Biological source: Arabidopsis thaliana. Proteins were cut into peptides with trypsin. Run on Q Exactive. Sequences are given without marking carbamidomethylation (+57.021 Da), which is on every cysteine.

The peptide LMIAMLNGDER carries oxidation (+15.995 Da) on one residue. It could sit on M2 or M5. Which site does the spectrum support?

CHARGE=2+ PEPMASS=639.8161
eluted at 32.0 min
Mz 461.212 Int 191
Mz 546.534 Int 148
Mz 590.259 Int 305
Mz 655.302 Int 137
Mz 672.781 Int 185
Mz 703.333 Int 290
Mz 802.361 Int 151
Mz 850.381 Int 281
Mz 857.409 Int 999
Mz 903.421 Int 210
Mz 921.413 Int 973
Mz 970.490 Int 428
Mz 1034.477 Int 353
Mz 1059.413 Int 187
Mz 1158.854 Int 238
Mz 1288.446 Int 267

y7 at 850.381, y8 at 921.413 and y9 at 1034.477: consistent with M5, not with M2. The site is M5: LMIAM(+15.99)LNGDER.

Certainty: 99%
Peak annotations:
- y8, 921.413
- y9, 1034.477
- y5, 590.259
- y6, 703.333
- y7, 850.381
- y8-H2O, 903.421
- y8²⁺, 461.212